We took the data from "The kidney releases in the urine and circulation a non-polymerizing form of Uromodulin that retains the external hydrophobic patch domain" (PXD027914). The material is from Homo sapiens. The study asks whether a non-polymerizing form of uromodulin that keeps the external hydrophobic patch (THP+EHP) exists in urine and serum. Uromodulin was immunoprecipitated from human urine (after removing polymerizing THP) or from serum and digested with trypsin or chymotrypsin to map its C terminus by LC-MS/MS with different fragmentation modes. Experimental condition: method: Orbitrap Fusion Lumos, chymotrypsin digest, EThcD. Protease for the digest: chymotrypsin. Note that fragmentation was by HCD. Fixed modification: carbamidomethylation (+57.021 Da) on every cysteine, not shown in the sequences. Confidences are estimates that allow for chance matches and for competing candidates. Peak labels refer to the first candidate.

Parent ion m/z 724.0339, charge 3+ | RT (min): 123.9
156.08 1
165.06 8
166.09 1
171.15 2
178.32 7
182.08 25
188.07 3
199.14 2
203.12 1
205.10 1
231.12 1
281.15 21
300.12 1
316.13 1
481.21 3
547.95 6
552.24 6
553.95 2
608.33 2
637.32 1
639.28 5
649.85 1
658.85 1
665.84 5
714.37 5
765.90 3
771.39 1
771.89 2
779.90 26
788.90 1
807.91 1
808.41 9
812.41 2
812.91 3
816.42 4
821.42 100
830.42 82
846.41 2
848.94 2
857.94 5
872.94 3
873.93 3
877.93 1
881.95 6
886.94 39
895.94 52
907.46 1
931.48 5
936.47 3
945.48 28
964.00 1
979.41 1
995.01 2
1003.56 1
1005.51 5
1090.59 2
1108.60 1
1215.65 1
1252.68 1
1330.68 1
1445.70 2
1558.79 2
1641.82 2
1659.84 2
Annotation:
m/z 182.08: y1
m/z 281.15: y2
m/z 481.21: b4
m/z 552.24: b5
m/z 639.28: b6
m/z 1005.51: b9
m/z 1215.65: b11
m/z 608.33: b11(2+)
m/z 1330.68: b12
m/z 665.84: b12(2+)
m/z 1445.70: b13
m/z 1558.79: b14
m/z 779.90: b14(2+)
m/z 1659.84: b15
m/z 830.42: b15(2+)
m/z 895.94: b16(2+)
m/z 945.48: b17(2+)
m/z 995.01: b18(2+)
m/z 771.39: b14-NH3(2+)
m/z 1641.82: b15-H2O
m/z 821.42: b15-H2O(2+)
m/z 886.94: b16-H2O(2+)
m/z 936.47: b17-H2O(2+)
m/z 171.15: int. VV-CO
m/z 199.14: int. VV
m/z 203.12: int. MV-CO
m/z 231.12: int. MV
Best match: VDEHASPRIPIDDLTMVVY, probability 99%
Molecular formula: C96H152N24O31S; Source protein: Cadherin-related family member 2 (CDHR2, Q9BYE9); Residues: 376-394; Protein's organism: Homo sapiens; Measured neutral mass: 2169.080 Da; Stretches of unproven order: V1-H4, P7-I9, P10-I11